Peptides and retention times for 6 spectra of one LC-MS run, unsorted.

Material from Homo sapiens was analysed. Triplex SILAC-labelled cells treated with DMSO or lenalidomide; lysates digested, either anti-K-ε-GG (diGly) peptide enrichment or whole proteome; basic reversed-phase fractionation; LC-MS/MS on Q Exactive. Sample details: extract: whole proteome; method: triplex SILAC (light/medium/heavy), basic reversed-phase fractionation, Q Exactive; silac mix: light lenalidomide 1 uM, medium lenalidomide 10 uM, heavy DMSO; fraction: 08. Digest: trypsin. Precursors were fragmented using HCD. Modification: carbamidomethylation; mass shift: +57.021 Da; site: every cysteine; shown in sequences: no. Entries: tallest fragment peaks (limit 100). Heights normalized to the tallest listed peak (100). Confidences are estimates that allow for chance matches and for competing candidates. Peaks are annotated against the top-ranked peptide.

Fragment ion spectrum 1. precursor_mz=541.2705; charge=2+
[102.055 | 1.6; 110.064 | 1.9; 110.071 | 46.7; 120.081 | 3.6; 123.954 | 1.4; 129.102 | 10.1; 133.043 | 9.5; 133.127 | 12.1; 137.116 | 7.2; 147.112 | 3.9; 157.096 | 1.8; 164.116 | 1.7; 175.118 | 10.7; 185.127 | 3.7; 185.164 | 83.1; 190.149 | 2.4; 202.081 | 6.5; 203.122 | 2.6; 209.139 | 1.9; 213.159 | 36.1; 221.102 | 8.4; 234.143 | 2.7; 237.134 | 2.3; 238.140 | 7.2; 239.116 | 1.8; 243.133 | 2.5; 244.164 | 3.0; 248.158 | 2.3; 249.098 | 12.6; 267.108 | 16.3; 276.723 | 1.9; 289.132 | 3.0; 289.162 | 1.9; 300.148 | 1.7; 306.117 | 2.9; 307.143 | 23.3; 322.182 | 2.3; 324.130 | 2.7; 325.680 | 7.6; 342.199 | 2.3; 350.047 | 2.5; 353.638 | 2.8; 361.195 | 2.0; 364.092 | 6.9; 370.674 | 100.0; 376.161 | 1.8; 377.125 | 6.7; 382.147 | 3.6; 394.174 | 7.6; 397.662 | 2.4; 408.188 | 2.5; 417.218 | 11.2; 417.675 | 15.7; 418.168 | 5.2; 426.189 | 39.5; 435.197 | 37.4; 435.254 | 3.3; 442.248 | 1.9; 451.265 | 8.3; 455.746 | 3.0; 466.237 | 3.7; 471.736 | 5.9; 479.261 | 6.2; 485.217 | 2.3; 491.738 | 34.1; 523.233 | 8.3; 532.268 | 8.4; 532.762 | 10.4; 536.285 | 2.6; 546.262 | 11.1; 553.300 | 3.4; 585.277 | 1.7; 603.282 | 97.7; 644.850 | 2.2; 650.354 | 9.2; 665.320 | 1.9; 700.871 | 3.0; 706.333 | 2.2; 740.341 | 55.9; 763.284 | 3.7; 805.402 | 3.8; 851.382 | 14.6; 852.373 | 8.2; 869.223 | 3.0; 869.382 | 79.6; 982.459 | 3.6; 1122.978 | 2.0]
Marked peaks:
175.118,y1 +R
289.162,y2 +N
417.218,y3 +Q
546.262,y4 +E
603.282,y5 +G
740.341,y6 +H
370.674,y6++
869.382,y7 +E
435.197,y7++
982.459,y8 +I
491.738,y8++
213.159,b2 +VI
342.199,b3 +E
479.261,b4 +H
536.285,b5 +G
665.320,b6 +E
585.277,y5-H2O
851.382,y7-H2O
426.189,y7-H2O++
185.164,a2
451.265,a4
532.268,precursor-H2O++
532.762,precursor-NH3++
243.133,int(IE)
249.098,int(EH-H2O)
267.108,int(EH)
306.117,int(EHG-H2O)
324.130,int(EHG)
102.055,Imm-E
110.071,Imm-H
Best match: VIEHGEQNR (confidence 99%)
RT: 0.3 min

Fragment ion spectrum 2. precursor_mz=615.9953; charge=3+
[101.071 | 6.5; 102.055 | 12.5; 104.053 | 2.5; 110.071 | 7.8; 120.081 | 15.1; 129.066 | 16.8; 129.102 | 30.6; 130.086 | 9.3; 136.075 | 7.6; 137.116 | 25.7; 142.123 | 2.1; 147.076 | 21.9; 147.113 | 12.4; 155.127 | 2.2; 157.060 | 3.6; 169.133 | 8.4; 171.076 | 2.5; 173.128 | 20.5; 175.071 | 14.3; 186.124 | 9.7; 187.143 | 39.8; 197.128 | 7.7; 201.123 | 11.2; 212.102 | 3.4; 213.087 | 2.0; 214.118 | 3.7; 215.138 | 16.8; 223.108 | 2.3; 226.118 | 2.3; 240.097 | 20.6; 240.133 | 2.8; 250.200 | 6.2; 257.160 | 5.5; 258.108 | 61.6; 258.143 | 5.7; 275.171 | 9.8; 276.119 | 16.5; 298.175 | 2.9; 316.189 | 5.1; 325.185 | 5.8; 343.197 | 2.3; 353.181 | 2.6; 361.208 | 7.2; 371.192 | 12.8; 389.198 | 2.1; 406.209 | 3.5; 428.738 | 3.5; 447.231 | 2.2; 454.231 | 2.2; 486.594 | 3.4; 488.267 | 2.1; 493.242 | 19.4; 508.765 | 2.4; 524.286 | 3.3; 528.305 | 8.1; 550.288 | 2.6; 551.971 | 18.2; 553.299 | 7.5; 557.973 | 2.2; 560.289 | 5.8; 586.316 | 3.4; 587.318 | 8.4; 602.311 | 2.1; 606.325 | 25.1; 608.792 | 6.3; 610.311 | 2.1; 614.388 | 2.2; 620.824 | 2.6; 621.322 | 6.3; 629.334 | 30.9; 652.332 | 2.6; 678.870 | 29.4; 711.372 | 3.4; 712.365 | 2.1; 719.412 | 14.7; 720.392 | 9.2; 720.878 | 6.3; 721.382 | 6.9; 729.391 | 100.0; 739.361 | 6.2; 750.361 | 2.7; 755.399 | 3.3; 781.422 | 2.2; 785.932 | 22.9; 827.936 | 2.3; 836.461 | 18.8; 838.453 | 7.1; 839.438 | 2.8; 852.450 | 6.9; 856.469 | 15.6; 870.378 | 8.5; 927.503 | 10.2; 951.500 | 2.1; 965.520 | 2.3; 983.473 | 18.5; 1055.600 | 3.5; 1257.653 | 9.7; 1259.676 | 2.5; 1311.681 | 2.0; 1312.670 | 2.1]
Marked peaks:
147.113,y1 +K
275.171,y2 +Q
406.209,y3 +M
493.242,y4 +S
606.325,y5 +L
719.412,y6 +I
856.469,y7 +H
428.738,y7++
927.503,y8 +A
1055.600,y9 +K
528.305,y9++
1257.653,y11 +SD
629.334,y11++
678.870,y12++ +V
729.391,y13++ +T
785.932,y14++ +I
836.461,y15++ +T
557.973,y15+++
175.071,b2 +SS
276.119,b3 +T
389.198,b4 +I
620.824,b12++
720.878,b14++ +LS
129.102,y1-H2O
130.086,y1-NH3
257.160,y2-H2O
258.143,y2-NH3
838.453,y7-H2O
839.438,y7-NH3
720.392,y13-H2O++
827.936,y15-NH3++
157.060,b2-H2O
258.108,b3-H2O
371.192,b4-H2O
712.365,b14-NH3++
147.076,a2
361.208,a4
610.311,precursor-NH3+++
173.128,int(TV-CO)
187.143,int(TI-CO)
197.128,int(TI-H2O)
201.123,int(TV)
215.138,int(TI)
101.071,Imm-Q
104.053,Imm-M
110.071,Imm-H
721.382,b14++ iso1
Best match: SSTITVSDKAHILSMQK (confidence 99%)
RT: 42.7 min

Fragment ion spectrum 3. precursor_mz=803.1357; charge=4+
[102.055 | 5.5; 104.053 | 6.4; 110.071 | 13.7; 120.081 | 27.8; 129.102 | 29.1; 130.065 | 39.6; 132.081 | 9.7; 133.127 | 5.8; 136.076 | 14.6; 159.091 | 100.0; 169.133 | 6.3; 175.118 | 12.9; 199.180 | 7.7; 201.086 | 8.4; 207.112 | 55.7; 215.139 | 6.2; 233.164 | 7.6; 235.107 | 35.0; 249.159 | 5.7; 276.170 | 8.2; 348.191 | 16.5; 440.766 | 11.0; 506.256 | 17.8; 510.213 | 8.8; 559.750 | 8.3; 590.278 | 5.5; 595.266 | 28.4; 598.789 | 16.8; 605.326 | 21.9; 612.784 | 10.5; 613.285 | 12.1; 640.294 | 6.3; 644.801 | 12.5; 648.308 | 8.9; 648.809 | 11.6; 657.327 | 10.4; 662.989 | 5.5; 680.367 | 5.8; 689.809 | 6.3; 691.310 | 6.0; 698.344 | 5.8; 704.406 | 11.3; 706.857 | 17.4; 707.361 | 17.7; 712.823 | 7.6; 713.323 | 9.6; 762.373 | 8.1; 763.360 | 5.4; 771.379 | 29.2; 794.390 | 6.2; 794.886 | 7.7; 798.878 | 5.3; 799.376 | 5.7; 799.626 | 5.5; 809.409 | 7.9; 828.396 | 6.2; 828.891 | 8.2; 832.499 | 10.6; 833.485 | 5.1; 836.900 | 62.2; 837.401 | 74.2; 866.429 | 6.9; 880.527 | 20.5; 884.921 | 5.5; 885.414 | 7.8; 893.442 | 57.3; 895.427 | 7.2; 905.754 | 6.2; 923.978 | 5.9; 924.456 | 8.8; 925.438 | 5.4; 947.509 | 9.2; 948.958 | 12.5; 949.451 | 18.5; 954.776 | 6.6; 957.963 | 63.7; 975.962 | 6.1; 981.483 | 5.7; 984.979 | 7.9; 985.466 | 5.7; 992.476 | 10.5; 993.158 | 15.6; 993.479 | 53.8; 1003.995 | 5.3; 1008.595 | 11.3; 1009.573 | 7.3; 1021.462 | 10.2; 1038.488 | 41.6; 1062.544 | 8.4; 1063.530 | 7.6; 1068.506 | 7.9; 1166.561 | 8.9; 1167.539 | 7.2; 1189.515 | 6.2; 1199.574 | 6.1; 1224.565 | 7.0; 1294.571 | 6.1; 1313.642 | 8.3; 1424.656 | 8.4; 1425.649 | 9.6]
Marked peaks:
175.118,y1 +R
506.256,y4 +TTE
605.326,y5 +V
704.406,y6 +V
832.499,y7 +K
947.509,y8 +D
1062.544,y9 +D
1313.642,y11 +NH
657.327,y11++
706.857,y12++ +V
771.379,y13++ +E
836.900,y14++ +M
893.442,y15++ +L
957.963,y16++ +E
993.479,y17++ +A
905.754,y23+++
954.776,y24+++ +F
992.476,y25+++ +I
235.107,b2 +SF
348.191,b3 +I
680.367,b6 +FKG
809.409,b7 +E
924.456,b8 +D
1038.488,b9 +N
1224.565,b10 +W
612.784,b10++
648.308,b11++ +A
1424.656,b12 +E
712.823,b12++
948.958,b16++
1189.515,b20++
648.809,y11-NH3++
698.344,y12-NH3++
762.373,y13-H2O++
828.396,y14-NH3++
884.921,y15-NH3++
949.451,y16-NH3++
984.979,y17-NH3++
1021.462,b9-NH3
1294.571,b22-NH3++
207.112,a2
798.878,precursor-NH3++++
201.086,int(AE)
276.170,int(FK)
102.055,Imm-E
104.053,Imm-M
110.071,Imm-H
120.081,Imm-F
159.091,Imm-W
613.285,b10++ iso1
707.361,y12++ iso1
713.323,b12++ iso1
828.891,y14-NH3++ iso1
837.401,y14++ iso1
1425.649,b12 iso1
Best match: SFIFKGEDNWAELMEVNHDDKVVTTER (confidence 99%)
RT: 73.9 min

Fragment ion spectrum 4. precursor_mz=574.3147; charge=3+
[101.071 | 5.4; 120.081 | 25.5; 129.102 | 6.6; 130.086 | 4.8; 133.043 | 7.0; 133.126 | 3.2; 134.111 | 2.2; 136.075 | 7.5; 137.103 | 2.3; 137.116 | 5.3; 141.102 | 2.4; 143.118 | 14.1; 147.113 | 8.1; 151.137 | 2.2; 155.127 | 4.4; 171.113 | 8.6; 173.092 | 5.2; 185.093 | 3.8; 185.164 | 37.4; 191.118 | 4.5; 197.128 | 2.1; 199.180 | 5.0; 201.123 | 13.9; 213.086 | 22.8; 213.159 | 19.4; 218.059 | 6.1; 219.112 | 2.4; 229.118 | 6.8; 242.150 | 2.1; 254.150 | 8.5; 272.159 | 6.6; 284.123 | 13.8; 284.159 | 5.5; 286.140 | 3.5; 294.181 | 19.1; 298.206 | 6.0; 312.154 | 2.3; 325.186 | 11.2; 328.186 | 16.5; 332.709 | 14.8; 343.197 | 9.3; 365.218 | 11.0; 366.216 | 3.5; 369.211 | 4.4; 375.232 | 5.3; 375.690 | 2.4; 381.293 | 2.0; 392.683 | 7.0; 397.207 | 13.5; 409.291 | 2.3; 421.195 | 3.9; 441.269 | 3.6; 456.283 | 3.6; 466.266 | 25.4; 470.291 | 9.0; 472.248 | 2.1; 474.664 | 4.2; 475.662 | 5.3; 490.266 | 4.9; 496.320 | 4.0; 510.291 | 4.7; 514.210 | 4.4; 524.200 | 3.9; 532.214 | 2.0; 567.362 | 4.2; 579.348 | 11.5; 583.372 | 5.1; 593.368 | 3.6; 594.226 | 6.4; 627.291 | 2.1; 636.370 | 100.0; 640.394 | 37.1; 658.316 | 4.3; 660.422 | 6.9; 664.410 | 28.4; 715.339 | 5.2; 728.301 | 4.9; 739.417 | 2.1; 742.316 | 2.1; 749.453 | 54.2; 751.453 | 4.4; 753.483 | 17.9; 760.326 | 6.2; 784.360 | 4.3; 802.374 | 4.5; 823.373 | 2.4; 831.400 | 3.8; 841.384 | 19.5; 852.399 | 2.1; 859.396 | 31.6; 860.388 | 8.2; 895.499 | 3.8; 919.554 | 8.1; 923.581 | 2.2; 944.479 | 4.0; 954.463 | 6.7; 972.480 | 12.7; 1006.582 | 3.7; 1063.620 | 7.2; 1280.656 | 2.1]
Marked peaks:
147.113,y1 +K
294.181,y2 +F
365.218,y3 +A
466.266,y4 +T
579.348,y5 +I
636.370,y6 +G
749.453,y7 +L
375.232,y7++
919.554,y9 +GL
1006.582,y10 +S
1063.620,y11 +G
1280.656,y13 +GC
213.159,b2 +VL
328.186,b3 +D
441.269,b4 +L
658.316,b6 +GC
715.339,b7 +G
802.374,b8 +S
859.396,b9 +G
972.480,b10 +L
129.102,y1-H2O
130.086,y1-NH3
784.360,b8-H2O
841.384,b9-H2O
954.463,b10-H2O
185.164,a2
831.400,a9
944.479,a10
143.118,int(LG-CO)
171.113,int(LG)
173.092,int(TA)
191.118,int(AF-CO)
201.123,int(LD-CO)
218.059,int(GC)
219.112,int(AF)
229.118,int(LD)
254.150,int(GIT-H2O)
272.159,int(GIT)
286.140,int(DLG)
343.197,int(GITA)
120.081,Imm-F
133.043,Imm-C(cam)
Best match: VLDLGCGSGLLGITAFK (confidence 99%)
RT: 91.4 min

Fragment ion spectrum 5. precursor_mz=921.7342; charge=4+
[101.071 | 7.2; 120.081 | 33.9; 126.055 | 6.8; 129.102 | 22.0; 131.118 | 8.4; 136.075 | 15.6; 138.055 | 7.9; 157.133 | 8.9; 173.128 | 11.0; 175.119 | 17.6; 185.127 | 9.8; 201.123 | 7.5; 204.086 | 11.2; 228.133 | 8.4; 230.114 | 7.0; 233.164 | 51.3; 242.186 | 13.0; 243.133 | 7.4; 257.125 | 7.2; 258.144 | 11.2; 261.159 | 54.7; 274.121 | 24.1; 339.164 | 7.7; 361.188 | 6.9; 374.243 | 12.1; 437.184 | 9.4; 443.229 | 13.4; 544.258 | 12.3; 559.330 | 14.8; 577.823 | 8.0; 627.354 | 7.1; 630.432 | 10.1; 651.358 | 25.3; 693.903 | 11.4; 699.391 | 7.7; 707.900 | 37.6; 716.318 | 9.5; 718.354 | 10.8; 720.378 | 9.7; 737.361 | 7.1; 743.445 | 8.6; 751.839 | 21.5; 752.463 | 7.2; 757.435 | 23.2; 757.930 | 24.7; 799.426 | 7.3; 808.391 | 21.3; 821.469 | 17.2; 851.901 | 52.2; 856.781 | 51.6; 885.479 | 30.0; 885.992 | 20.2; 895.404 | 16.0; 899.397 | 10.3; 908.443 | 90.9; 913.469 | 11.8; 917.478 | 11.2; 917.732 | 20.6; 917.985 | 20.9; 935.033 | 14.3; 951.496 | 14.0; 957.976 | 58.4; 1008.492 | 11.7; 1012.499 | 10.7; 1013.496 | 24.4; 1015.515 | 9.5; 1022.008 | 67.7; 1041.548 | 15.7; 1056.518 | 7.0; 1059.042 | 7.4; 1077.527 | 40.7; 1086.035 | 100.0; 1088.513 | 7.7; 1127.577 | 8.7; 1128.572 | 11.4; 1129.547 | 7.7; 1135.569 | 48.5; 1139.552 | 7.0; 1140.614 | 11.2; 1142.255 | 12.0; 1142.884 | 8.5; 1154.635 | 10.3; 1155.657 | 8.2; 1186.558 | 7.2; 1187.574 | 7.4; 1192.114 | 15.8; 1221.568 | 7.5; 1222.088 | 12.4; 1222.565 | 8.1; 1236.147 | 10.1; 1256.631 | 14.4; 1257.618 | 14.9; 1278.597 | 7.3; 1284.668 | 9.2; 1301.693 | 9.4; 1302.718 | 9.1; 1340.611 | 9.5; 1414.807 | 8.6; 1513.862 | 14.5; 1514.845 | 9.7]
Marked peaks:
175.119,y1 +R
559.330,y4 +LRD
443.229,y7++ +NPD
544.258,y9++ +SD
716.318,y12++ +TQD
751.839,y13++ +A
808.391,y14++ +L
851.901,y15++ +S
908.443,y16++ +L
957.976,y17++ +V
1022.008,y18++ +Q
1086.035,y19++ +Q
1135.569,y20++ +V
1192.114,y21++ +L
1256.631,y22++ +E
261.159,b2 +LF
374.243,b3 +L
630.432,b5 +KK
651.358,b11++
707.900,b12++ +L
1513.862,b13 +V
757.435,b13++
821.469,b14++ +Q
935.033,b16++ +QV
1013.496,y18-NH3++
1077.527,y19-NH3++
699.391,b12-NH3++
233.164,a2
917.478,precursor-NH3++++
157.133,int(LA-CO)
173.128,int(LS-CO)
185.127,int(LA)
201.123,int(LS)
228.133,int(VQ)
230.114,int(TQ)
242.186,int(LK)
243.133,int(EL)
257.125,int(QQ)
101.071,Imm-Q
120.081,Imm-F
757.930,b13++ iso1
917.732,precursor-NH3++++ iso1
917.985,precursor-NH3++++ iso2
Best match: LFLKKPSETQELVQQVLSLATQDSDNPDLRDR (confidence 99%)
RT: 90.7 min

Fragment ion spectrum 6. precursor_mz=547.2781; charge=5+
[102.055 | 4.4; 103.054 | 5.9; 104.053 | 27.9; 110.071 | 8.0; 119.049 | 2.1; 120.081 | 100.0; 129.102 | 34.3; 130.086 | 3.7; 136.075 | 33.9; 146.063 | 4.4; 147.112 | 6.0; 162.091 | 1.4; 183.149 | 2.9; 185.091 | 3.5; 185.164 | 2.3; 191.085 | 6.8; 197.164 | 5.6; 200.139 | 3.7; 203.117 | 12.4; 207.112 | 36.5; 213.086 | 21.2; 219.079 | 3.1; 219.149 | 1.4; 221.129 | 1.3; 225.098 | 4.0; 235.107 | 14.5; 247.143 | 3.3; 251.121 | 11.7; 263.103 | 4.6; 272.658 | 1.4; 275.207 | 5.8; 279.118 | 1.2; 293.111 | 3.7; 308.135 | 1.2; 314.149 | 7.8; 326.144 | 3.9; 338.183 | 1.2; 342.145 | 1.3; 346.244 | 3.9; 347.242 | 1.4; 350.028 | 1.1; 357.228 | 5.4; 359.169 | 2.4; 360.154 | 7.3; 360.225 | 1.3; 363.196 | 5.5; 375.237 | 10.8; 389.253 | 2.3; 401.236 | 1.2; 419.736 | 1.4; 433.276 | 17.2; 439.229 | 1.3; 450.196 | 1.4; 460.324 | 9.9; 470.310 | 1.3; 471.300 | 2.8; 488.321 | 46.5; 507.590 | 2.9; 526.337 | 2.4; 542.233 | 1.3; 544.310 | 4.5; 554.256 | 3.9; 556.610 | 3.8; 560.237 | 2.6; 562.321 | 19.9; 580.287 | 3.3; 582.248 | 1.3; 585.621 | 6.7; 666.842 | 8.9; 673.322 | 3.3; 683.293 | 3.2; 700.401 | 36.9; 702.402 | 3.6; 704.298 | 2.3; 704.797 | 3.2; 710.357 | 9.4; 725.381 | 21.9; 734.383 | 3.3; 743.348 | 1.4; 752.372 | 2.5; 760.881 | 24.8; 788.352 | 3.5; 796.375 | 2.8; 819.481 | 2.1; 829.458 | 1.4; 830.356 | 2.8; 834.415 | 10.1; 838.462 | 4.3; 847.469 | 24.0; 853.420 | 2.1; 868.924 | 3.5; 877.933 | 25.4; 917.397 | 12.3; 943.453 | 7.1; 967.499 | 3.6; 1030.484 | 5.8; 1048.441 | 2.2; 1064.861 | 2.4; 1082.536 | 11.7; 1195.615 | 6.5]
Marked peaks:
147.112,y1 +K
275.207,y2 +K
346.244,y3 +A
433.276,y4 +S
562.321,y5 +E
725.381,y6 +Y
363.196,y6++
838.462,y7 +L
419.736,y7++
967.499,y8 +E
1082.536,y9 +D
1195.615,y10 +I
666.842,y11++ +H
710.357,y12++ +S
760.881,y13++ +T
507.590,y13+++
834.415,y14++ +F
556.610,y14+++
877.933,y15++ +S
585.621,y15+++
943.453,y16++ +M
375.237,b3 +KFV
488.321,b4 +I
700.401,b6 +PD
847.469,b7 +F
796.375,b20+++
129.102,y1-H2O
130.086,y1-NH3
544.310,y5-H2O
272.658,y5-H2O++
752.372,y13-NH3++
868.924,y15-H2O++
357.228,b3-H2O
470.310,b4-H2O
471.300,b4-NH3
829.458,b7-H2O
347.242,a3
460.324,a4
185.091,int(PD-CO)
191.085,int(MS-CO)
200.139,int(AK)
207.112,int(SF-CO)
213.086,int(PD)
219.079,int(MS)
219.149,int(FV-CO)
225.098,int(SH)
235.107,int(SF)
247.143,int(FV)
251.121,int(FM-CO)
263.103,int(DF)
279.118,int(FM)
293.111,int(YE)
308.135,int(TSH-H2O)
326.144,int(TSH)
338.183,int(SHI)
360.154,int(PDF)
360.225,int(FVI)
439.229,int(TSHI)
102.055,Imm-E
104.053,Imm-M
110.071,Imm-H
120.081,Imm-F
136.075,Imm-Y
Best match: KFVIPDFMSFTSHIDELYESAKK (confidence 99%)
RT: 93.6 min